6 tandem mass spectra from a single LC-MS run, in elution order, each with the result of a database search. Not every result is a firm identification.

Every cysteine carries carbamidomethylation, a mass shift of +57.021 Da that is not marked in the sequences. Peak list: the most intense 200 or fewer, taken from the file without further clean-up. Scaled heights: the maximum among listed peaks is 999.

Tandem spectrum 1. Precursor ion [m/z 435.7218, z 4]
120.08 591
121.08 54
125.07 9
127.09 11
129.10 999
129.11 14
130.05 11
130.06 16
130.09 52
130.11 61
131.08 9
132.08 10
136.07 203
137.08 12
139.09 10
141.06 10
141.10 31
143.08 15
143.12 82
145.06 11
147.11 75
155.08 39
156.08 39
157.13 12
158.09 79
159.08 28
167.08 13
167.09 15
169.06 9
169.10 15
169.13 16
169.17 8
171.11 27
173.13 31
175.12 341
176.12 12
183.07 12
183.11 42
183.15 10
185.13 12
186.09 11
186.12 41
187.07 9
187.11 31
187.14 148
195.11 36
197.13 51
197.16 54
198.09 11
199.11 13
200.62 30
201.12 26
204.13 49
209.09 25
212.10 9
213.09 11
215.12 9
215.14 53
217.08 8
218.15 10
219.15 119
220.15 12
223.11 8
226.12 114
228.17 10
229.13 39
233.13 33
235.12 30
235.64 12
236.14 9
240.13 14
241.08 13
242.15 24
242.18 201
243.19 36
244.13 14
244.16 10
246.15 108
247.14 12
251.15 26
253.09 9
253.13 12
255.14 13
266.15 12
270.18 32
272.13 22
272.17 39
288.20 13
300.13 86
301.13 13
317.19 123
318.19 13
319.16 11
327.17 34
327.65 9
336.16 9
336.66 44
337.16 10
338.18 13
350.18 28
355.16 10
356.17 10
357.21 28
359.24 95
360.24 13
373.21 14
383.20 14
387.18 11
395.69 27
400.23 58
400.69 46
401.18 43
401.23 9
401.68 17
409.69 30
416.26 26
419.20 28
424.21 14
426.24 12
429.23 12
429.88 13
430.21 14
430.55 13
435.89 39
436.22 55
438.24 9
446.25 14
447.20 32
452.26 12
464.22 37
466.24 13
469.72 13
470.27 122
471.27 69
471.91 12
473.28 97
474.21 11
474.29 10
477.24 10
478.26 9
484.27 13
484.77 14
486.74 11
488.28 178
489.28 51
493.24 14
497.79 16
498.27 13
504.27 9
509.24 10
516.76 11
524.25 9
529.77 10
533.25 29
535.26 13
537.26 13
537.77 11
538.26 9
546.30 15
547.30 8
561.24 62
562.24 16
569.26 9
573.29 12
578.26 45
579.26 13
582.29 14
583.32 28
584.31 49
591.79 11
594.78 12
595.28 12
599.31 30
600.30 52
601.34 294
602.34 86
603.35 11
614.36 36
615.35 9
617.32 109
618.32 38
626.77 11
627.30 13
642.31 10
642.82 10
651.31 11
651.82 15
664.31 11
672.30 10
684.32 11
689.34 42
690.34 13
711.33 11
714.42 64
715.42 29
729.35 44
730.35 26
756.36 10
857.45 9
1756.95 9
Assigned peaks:
120.08,immonium F
121.08,immonium F M+1
129.11,immonium R
158.09,y1-NH3
175.12,y1
176.12,y1 M+1
219.15,a2
220.15,a2 M+1
229.13,y2-NH3
246.15,y2
247.14,b2
317.19,y3
318.19,y3 M+1
357.21,KLD internal
400.23,y4-CH4SO
401.23,y4-CH4SO M+1
447.20,y4-NH3
464.22,y4
471.27,y5-CH4SO
529.77,b9-H2O^2
535.26,y5
537.26,y10-CH4SO^2
537.77,y10-CH4SO^2 M+1
538.26,y10-CH4SO^2 M+2
569.26,y10^2
594.78,y11-CH4SO^2
595.28,y11-CH4SO^2 M+1
626.77,y11^2
664.31,y6
729.35,y7-CH4SO
730.35,y7-CH4SO M+1
857.45,y8-CH4SO
Suggested sequence: FVKLDTDKEEAM(ox)AAR
Confidence: 90%

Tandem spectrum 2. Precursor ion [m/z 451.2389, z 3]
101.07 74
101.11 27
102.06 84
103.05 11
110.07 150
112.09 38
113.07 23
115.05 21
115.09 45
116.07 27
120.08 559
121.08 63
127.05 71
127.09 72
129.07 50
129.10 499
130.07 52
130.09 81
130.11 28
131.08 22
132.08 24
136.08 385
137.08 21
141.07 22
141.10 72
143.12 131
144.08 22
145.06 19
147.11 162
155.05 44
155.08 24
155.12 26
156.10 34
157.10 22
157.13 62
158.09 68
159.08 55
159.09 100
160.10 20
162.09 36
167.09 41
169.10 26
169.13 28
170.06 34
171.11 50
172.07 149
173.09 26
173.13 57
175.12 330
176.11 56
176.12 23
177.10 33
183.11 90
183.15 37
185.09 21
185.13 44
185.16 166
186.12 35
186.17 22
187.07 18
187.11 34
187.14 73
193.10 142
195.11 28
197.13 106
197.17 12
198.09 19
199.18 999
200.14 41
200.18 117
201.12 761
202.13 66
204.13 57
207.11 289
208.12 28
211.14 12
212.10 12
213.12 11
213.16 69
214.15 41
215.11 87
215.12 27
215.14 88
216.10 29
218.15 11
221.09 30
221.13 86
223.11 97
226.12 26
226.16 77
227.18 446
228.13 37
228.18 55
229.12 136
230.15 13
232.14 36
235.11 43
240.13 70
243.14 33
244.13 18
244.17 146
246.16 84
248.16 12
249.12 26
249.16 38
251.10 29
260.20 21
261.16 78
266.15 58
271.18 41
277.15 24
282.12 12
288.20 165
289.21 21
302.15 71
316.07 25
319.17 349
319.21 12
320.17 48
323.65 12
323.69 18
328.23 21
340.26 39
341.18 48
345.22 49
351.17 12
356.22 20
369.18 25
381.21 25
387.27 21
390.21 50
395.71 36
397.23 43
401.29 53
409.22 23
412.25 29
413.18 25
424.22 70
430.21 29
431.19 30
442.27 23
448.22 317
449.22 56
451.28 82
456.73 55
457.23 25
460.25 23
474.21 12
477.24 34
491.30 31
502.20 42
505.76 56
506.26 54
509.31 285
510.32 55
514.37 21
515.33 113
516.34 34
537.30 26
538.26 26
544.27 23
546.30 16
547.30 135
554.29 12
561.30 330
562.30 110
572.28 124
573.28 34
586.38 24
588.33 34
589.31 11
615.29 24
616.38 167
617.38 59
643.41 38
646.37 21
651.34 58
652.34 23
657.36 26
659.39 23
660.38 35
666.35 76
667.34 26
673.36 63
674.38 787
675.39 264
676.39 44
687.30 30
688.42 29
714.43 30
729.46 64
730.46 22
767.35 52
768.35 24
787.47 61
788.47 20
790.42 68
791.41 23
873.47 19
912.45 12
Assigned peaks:
101.11,immonium K
110.07,immonium H
129.10,y1-H2O
130.09,y1-NH3
130.11,y1-H2O M+1
136.08,immonium Y
137.08,immonium Y M+1
147.11,y1
201.12,a2
202.13,a2 M+1
226.16,y2-H2O
229.12,b2
244.17,y2
323.69,y6^2
381.21,b4-H2O
395.71,y8^2
412.25,y4
477.24,y9^2
505.76,y10^2
506.26,y10^2 M+1
509.31,y5
510.32,y5 M+1
544.27,b5-H2O
646.37,y6
790.42,y8
Suggested sequence: DLLGYGSHPPAPK
Confidence: 99%
Probably mixed in: GNLTNIIR, charge 2, m/z 450.77; its peaks: b2 172.07, y1 175.12, y2 288.20, y3 401.29, y4 515.33, y5 616.38, y6 729.46

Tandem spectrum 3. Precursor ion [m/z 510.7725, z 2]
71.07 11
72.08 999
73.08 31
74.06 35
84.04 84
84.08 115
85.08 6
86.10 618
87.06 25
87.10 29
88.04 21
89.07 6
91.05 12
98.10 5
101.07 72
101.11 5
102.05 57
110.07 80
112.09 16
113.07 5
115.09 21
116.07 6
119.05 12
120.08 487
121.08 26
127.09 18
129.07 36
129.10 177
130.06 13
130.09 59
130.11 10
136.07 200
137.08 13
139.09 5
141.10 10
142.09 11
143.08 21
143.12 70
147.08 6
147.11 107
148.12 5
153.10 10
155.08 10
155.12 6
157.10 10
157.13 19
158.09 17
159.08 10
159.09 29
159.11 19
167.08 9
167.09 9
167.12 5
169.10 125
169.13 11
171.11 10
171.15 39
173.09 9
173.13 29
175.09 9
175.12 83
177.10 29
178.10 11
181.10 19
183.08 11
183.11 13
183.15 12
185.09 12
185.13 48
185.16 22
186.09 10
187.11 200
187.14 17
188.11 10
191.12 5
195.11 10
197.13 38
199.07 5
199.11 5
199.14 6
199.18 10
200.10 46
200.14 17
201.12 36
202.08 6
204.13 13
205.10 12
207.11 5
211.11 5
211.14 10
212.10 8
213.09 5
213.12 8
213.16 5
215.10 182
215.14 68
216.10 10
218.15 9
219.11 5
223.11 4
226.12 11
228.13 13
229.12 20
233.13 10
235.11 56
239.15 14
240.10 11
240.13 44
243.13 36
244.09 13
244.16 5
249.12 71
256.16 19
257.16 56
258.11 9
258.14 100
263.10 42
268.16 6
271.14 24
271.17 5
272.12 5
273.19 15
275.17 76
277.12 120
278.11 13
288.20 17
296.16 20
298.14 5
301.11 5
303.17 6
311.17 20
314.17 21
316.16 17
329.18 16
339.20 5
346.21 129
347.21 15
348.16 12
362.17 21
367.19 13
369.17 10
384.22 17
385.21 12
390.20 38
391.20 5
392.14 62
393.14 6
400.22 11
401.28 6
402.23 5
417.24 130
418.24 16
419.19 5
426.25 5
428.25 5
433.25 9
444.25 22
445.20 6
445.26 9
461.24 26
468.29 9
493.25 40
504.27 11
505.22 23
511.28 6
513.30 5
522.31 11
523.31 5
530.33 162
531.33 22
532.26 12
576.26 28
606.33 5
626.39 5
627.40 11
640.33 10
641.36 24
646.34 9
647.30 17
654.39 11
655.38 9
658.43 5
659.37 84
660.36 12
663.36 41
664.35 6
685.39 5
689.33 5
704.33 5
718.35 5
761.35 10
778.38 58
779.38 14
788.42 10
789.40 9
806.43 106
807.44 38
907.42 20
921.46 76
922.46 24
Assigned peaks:
72.08,immonium V
73.08,immonium V M+1
84.04,immonium E-H2O
84.08,immonium K-NH3
85.08,immonium K-NH3 M+1
86.10,immonium L/I
87.10,immonium L/I M+1
88.04,immonium D
101.07,immonium Q
101.11,immonium K
102.05,immonium E
115.09,AA-CO internal
120.08,immonium F
121.08,immonium F M+1
129.10,y1-H2O
130.09,y1-NH3
130.11,y1-H2O M+1
143.08,AA internal
147.11,y1
148.12,y1 M+1
157.13,LA-CO internal
185.13,LA internal
187.11,a2
188.11,a2 M+1
200.10,AQ internal
215.10,b2
215.14,EL-CO internal
216.10,b2 M+1
235.11,DF-CO internal
243.13,EL internal
249.12,FE-CO internal
256.16,LAA internal
257.16,y2-H2O
258.14,y2-NH3
263.10,DF internal
271.14,AAQ internal
275.17,y2
277.12,FE internal
296.16,ELA-H2O internal
314.17,ELA internal
329.18,y3-NH3
346.21,y3
347.21,y3 M+1
362.17,b3
384.22,LAAQ internal
385.21,ELAA internal
390.20,FEL internal
391.20,FEL internal M+1
392.14,DFE internal
400.22,y4-NH3
417.24,y4
418.24,y4 M+1
461.24,y8^2
505.22,DFEL internal
513.30,y5-NH3
530.33,y5
531.33,y5 M+1
641.36,y6-H2O
659.37,y6
789.40,y7-NH3
806.43,y7
807.44,y7 M+1
921.46,y8
922.46,y8 M+1
Suggested sequence: VDFELAAQK
Confidence: 99%

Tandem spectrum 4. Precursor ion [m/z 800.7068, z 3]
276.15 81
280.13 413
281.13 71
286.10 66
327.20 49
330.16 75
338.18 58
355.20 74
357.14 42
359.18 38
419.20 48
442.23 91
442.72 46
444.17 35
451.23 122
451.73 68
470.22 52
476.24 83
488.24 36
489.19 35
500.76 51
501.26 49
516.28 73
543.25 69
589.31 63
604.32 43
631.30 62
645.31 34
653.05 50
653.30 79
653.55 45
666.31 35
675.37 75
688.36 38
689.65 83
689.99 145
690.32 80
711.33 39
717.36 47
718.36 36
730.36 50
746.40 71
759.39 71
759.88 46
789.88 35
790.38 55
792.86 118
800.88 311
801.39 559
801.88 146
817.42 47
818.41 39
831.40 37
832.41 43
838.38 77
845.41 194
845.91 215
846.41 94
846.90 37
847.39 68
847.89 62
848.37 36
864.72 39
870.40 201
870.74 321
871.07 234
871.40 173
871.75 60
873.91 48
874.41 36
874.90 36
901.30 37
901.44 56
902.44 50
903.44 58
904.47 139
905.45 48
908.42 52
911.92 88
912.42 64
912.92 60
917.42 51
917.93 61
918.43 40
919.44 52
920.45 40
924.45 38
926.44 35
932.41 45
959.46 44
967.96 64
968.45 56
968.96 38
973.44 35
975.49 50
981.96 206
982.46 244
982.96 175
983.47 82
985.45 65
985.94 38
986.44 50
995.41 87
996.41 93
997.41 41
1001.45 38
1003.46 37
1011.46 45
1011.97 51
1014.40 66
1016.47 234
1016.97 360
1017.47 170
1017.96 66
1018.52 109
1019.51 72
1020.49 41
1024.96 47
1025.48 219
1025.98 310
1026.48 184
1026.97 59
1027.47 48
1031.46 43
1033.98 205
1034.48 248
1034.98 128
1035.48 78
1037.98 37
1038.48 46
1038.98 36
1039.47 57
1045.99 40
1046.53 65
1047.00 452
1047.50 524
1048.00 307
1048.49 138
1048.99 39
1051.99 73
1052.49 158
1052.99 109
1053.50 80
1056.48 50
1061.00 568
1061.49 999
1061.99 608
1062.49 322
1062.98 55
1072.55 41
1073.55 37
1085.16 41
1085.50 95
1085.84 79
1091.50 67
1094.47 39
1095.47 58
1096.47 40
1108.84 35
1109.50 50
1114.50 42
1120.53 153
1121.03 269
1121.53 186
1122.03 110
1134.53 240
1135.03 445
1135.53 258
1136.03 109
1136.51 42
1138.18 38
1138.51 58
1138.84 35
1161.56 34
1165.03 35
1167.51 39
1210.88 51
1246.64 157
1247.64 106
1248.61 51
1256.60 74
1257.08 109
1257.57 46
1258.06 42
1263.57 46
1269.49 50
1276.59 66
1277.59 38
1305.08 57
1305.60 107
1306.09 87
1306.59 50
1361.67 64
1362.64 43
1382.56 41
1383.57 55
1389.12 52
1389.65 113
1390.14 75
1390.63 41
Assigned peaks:
280.13,y2
281.13,y2 M+1
359.18,b6^2
419.20,b3
451.23,b8-H2O^2
451.73,b8-H2O^2 M+1
500.76,b9-H2O^2
501.26,b9-H2O^2 M+1
589.31,b5
717.36,b6
718.36,b6 M+1
759.39,b13^2
818.41,b7
845.41,b15^2
845.91,b15^2 M+1
846.41,b15^2 M+2
873.91,b16^2
874.41,b16^2 M+1
901.44,b8-H2O
902.44,b8-H2O M+1
903.44,b8-H2O M+2
908.42,b17-H2O^2
917.42,b17^2
917.93,b17^2 M+1
918.43,b17^2 M+2
919.44,b8
920.45,b8 M+1
973.44,b18-NH3^2
981.96,b18^2
982.46,b18^2 M+1
982.96,b18^2 M+2
983.47,b18^2 M+3
1016.47,b19-H2O^2
1016.97,b19-NH3^2
1017.47,b19-NH3^2 M+1
1018.52,b9
1025.48,b19^2
1025.98,b19^2 M+1
1026.48,b19^2 M+2
1026.97,b19^2 M+3
1051.99,b20-H2O^2
1052.49,b20-NH3^2
1052.99,b20-NH3^2 M+1
1053.50,b20-NH3^2 M+2
1061.00,b20^2
1061.49,b20^2 M+1
1061.99,b20^2 M+2
1062.49,b20^2 M+3
1134.53,b21^2
1135.03,b21^2 M+1
1135.53,b21^2 M+2
1136.03,b21^2 M+3
1246.64,b11
1247.64,b11 M+1
1269.49,y12
1361.67,b12
1382.56,y13
1383.57,y13 M+1
Suggested sequence: FRDAVQTTVIDDRGDGSESAFN
Confidence: 99%

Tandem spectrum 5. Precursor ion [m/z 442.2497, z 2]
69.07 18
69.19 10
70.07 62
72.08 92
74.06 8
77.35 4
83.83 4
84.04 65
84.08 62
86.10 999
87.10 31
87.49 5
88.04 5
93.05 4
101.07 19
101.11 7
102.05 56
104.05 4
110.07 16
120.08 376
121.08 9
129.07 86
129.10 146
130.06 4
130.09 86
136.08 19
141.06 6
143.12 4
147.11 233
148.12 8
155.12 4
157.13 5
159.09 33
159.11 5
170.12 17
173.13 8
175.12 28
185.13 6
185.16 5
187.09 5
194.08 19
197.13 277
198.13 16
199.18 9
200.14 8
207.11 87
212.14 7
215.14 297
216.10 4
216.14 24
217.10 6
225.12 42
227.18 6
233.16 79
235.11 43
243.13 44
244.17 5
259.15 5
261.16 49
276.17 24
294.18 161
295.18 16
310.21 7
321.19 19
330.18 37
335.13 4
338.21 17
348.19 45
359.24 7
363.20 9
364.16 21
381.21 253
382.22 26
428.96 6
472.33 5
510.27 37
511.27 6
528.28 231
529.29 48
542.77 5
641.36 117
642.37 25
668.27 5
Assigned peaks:
84.04,immonium E-H2O
84.08,immonium K-NH3
86.10,immonium L/I
87.10,immonium L/I M+1
101.11,immonium K
102.05,a1
120.08,immonium F
121.08,immonium F M+1
129.10,y1-H2O
130.09,y1-NH3
147.11,y1
148.12,y1 M+1
199.18,IL-CO internal
207.11,FS-CO internal
215.14,a2
216.14,a2 M+1
217.10,FS-H2O internal
225.12,b2-H2O
227.18,IL internal
233.16,LF-CO internal
235.11,FS internal
243.13,b2
261.16,LF internal
276.17,y2-H2O
294.18,y2
295.18,y2 M+1
321.19,y5^2
330.18,LFS-H2O internal
338.21,b3-H2O
348.19,LFS internal
363.20,y3-H2O
381.21,y3
382.22,y3 M+1
510.27,y4-H2O
511.27,y4-H2O M+1
528.28,y4
529.29,y4 M+1
641.36,y5
642.37,y5 M+1
Suggested sequence: EILFSFK
Confidence: 99%

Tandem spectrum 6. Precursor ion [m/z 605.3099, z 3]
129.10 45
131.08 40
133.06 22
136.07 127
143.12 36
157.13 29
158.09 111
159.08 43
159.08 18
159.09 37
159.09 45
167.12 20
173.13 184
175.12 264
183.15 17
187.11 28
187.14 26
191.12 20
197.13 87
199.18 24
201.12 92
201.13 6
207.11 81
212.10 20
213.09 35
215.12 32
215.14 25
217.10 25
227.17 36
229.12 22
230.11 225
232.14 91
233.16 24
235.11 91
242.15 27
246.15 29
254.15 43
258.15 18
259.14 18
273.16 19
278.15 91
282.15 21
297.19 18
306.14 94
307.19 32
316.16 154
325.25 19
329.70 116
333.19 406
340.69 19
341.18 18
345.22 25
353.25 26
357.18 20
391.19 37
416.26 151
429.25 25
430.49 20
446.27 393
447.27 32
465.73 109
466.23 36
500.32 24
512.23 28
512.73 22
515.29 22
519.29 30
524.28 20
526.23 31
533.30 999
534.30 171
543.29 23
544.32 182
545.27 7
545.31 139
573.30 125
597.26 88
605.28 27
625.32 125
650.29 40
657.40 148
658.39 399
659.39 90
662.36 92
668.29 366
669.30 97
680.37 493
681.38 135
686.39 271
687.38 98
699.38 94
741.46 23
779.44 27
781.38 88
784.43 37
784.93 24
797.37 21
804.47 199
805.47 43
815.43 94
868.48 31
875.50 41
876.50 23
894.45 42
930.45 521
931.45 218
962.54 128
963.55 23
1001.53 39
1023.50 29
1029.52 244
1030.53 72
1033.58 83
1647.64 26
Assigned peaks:
158.09,y1-NH3
175.12,y1
233.16,a2
545.31,b6
658.39,b7
659.39,b7 M+1
Suggested sequence: FLGAVGIETADAFLSM(ox)R
Confidence: 45%
Other possibilities: none of these 55%

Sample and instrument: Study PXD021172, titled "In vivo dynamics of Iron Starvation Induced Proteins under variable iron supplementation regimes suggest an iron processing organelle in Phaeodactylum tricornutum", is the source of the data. This one is from Phaeodactylum tricornutum. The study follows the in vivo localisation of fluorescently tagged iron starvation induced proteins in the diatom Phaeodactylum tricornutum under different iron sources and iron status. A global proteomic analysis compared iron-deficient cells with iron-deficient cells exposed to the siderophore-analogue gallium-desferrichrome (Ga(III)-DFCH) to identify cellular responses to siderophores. Sample conditions: material: cells. Proteolysis: trypsin. Instrument | Q Exactive Plus.